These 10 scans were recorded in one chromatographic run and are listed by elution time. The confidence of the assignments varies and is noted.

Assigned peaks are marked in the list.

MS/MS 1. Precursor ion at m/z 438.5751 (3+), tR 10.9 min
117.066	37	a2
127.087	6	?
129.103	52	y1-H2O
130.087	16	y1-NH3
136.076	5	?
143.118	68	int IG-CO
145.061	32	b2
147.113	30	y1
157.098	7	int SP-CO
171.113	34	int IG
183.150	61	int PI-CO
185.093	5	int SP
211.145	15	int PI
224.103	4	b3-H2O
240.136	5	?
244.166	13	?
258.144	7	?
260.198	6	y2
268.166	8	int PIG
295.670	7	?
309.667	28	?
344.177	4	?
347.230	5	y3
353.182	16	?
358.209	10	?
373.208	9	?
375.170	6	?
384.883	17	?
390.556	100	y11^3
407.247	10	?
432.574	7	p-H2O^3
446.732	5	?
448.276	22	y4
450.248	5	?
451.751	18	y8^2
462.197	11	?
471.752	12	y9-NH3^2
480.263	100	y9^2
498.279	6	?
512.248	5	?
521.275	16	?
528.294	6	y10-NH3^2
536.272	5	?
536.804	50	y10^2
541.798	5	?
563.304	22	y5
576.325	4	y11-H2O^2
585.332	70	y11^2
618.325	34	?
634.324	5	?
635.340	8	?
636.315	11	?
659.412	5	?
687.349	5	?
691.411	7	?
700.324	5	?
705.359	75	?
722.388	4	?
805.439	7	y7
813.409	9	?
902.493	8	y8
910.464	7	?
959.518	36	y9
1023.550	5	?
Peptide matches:
1) GSPIGPNKDTSIK, very strong
PTMs: none
Molecular formula: C56H96N16O20
Share of listed intensity explained: 69%
Cleavages seen: 10 of 12
Protein's organism: Methanococcus maripaludis

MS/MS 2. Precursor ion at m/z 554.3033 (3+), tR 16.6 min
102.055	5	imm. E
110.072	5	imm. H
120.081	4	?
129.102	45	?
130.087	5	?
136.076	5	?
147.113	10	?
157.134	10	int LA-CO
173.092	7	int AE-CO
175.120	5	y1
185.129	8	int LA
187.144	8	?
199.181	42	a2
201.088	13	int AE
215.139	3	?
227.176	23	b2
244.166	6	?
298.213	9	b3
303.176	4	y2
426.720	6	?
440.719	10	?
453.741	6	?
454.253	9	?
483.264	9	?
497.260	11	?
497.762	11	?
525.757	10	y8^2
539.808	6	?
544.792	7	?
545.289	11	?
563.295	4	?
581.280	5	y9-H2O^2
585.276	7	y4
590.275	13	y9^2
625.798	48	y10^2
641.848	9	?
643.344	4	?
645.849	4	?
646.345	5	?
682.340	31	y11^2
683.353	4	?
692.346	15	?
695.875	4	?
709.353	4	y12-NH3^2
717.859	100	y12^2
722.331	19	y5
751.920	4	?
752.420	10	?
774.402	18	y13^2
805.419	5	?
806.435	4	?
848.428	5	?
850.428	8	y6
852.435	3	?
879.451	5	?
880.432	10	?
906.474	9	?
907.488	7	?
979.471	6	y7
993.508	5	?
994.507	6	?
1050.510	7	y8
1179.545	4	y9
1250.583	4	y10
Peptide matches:
1) LLAIAEAEKHH(+15.99)EQR, very weak

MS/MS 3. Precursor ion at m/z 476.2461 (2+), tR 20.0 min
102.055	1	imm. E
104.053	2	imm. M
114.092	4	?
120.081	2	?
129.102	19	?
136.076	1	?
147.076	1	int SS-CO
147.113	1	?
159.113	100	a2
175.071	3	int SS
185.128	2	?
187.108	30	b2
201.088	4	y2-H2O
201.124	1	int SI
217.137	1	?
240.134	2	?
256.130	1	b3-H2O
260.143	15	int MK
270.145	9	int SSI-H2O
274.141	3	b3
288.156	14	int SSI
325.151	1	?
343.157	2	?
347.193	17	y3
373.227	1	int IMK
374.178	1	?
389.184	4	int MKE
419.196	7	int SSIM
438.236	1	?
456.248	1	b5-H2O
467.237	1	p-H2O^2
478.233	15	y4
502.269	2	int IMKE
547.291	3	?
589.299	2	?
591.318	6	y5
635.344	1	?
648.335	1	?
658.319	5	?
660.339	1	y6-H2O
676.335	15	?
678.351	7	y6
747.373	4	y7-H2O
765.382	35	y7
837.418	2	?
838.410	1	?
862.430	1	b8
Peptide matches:
1) SVSSIMKEA, very strong
PTMs: none
Molecular formula: C39H70N10O15S
Share of listed intensity explained: 81%
Cleavages seen: 6 of 8
Protein's organism: Methanococcus maripaludis

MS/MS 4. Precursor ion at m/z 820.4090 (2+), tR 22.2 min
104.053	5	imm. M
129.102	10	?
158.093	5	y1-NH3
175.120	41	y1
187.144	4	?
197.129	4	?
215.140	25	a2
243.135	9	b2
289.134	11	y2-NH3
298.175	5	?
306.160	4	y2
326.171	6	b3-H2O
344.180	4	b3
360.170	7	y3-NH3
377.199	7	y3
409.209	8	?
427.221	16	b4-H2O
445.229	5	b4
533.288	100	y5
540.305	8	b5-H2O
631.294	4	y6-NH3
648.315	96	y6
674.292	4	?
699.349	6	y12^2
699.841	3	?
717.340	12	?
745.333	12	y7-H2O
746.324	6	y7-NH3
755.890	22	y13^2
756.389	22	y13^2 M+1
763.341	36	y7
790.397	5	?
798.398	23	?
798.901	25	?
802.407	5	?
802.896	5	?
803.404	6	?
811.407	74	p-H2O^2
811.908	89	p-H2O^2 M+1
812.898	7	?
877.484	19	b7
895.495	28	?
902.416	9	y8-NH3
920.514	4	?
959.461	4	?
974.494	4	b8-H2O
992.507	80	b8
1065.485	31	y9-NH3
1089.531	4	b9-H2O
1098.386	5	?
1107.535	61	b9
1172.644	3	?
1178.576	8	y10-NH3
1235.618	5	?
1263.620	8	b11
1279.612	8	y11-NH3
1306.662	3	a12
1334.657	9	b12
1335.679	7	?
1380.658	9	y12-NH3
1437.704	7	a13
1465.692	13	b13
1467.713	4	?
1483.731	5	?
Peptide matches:
1) EITTIYRN(+0.98)DGVAMR, very strong
PTMs: deamidation on N8
Molecular formula: C69H114N20O24S
Share of listed intensity explained: 82%
Cleavages seen: 10 of 13
Protein's organism: Methanococcus maripaludis

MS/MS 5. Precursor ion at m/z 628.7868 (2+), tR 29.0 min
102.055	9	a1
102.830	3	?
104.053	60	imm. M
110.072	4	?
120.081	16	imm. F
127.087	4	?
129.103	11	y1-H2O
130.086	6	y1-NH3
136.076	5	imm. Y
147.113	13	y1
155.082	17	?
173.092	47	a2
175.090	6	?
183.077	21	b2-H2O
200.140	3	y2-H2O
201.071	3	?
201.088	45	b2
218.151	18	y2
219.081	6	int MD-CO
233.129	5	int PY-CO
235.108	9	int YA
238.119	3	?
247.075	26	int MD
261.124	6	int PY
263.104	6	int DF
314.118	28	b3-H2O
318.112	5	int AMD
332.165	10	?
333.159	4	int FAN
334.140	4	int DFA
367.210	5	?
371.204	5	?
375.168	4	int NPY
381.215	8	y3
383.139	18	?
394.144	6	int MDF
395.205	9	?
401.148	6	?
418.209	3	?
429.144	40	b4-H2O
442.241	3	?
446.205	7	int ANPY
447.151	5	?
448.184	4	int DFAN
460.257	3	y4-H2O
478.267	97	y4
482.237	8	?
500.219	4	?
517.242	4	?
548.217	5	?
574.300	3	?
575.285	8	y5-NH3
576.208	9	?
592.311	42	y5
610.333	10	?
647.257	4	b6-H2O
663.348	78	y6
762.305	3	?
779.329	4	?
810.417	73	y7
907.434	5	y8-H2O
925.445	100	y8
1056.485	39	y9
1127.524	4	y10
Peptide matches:
1) EAMDFANPYAK, very strong
PTMs: none
Molecular formula: C56H81N13O18S
Share of listed intensity explained: 85%
Cleavages seen: 10 of 10
Protein's organism: Methanococcus maripaludis

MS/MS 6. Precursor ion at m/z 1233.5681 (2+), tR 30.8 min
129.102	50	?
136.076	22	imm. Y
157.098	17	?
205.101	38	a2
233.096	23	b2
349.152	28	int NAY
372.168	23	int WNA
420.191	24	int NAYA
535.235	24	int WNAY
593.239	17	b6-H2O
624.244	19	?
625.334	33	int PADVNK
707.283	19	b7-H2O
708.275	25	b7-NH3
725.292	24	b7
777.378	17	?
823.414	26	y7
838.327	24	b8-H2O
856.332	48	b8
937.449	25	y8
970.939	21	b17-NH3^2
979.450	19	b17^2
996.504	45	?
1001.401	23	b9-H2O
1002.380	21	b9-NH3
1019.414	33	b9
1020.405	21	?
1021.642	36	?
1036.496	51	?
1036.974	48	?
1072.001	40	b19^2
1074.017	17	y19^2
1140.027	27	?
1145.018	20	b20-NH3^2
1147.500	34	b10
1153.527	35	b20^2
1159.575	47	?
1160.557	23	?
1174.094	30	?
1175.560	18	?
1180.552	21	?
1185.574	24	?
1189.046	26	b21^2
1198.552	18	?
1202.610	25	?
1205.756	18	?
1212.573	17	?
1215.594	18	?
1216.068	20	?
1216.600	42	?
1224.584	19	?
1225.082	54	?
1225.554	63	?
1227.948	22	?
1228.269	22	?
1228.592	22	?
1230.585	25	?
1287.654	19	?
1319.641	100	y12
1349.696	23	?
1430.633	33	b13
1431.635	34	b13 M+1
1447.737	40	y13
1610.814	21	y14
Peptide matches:
1) TMSSGFNMYKPADVNKWNAYAA, very strong
PTMs: none
Molecular formula: C110H160N28O33S2
Share of listed intensity explained: 50%
Cleavages seen: 13 of 21
Protein's organism: Methanococcus maripaludis

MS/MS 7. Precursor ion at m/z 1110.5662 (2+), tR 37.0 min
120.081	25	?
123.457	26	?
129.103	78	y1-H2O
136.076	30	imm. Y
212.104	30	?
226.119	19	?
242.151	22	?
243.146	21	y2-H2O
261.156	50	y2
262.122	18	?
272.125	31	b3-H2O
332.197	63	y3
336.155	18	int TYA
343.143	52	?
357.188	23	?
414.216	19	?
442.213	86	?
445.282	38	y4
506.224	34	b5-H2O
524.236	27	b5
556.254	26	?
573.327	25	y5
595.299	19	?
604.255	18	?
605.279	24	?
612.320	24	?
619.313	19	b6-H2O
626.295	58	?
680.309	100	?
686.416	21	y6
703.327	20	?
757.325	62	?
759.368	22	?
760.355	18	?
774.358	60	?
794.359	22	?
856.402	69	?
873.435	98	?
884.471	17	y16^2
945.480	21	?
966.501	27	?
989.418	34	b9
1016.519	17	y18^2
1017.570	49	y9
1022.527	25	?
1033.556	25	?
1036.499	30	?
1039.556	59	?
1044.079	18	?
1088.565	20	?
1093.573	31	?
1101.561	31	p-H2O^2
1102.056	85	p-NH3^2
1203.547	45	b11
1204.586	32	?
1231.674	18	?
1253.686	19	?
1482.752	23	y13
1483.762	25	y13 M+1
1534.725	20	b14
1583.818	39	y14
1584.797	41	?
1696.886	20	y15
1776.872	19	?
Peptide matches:
1) TSTYALTNDTLPYALQIANK plus a sodium ion in place of a proton (+21.982 Da), site not determined, strong
Protein's organism: Methanococcus maripaludis

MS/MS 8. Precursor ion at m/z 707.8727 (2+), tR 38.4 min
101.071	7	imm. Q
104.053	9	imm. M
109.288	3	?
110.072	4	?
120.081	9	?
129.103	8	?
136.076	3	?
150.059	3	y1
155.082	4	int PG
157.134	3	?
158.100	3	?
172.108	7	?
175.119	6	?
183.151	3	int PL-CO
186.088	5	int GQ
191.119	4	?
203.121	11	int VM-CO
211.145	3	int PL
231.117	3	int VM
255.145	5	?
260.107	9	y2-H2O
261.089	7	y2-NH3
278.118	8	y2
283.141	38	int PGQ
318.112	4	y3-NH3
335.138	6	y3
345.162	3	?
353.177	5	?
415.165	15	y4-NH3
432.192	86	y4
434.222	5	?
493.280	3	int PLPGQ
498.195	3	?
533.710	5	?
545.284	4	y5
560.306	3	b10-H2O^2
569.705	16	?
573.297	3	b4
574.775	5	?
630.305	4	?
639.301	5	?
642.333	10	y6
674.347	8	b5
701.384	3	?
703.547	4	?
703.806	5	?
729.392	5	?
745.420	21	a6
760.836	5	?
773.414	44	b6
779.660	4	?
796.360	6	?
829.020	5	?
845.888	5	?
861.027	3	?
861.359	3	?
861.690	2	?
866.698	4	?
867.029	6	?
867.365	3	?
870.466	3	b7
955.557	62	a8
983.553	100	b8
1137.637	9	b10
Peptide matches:
1) RVMWTVPLPGQM, very strong
PTMs: none
Molecular formula: C64H103N17O15S2
Share of listed intensity explained: 75%
Cleavages seen: 8 of 11
Protein's organism: Methanococcus maripaludis

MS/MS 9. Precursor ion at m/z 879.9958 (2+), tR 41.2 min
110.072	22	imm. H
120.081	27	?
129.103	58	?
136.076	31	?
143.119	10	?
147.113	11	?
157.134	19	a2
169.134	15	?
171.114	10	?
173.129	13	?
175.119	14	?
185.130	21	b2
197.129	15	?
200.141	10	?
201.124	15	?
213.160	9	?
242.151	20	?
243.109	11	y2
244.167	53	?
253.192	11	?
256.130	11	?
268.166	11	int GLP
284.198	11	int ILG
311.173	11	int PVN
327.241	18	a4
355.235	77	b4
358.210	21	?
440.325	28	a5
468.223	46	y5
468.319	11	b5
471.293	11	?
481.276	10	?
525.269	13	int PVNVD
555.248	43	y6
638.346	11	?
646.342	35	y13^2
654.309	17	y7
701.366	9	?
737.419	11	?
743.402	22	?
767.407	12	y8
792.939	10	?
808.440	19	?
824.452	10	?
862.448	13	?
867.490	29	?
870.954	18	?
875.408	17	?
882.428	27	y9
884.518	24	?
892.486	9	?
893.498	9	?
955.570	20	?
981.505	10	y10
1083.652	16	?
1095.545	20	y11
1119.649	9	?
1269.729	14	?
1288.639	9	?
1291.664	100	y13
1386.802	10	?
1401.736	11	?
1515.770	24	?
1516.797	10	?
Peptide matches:
1) AILGLPVNVDIVSPGASH, very strong
PTMs: none
Molecular formula: C79H131N21O24
Share of listed intensity explained: 44%
Cleavages seen: 11 of 17
Protein's organism: Methanococcus maripaludis

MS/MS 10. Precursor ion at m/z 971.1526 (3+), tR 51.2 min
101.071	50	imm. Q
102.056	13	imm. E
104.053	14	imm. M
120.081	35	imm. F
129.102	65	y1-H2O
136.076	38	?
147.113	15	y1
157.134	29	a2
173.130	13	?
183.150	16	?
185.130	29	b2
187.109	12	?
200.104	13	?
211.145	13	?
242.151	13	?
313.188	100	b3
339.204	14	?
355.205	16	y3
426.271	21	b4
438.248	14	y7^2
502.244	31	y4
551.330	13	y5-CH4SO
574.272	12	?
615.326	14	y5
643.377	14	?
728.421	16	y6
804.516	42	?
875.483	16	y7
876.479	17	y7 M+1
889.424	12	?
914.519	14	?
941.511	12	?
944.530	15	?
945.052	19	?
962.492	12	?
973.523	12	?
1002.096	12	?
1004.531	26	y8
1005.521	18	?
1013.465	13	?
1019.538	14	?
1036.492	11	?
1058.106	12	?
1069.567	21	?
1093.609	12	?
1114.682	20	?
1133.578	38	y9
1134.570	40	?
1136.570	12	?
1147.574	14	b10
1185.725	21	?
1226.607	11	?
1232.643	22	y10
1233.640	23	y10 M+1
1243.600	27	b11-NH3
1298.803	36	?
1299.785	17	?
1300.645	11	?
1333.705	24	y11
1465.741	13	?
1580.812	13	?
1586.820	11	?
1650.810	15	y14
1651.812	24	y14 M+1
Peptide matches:
1) IAQLSQNMNFLADMTVEEFLIM(+15.99)HAK at M+1, strong
2) IAQLSQNMNFLADMTVEEFLIMH(+15.99)AK at M+1, very weak
Positional isomers that this scan does not fully resolve.
PTMs: oxidation on M22
Molecular formula: C128H204N32O39S3
Share of listed intensity explained: 54%
Cleavages seen: 15 of 24
Protein's organism: Methanococcus maripaludis

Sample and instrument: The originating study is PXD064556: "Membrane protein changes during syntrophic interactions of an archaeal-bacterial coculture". Species in the dataset: Nitratidesulfovibrio vulgaris str. Hildenborough and Methanococcus maripaludis S2. Experimental condition: treatment: monoculture; material: whole cells; medium: CCMA medium, anaerobic, 37 °C; time: stationary phase. The peptides come from proteins digested with trypsin. The peptide ions were fragmented by HCD; the mass spectrometer was Orbitrap Exploris 480.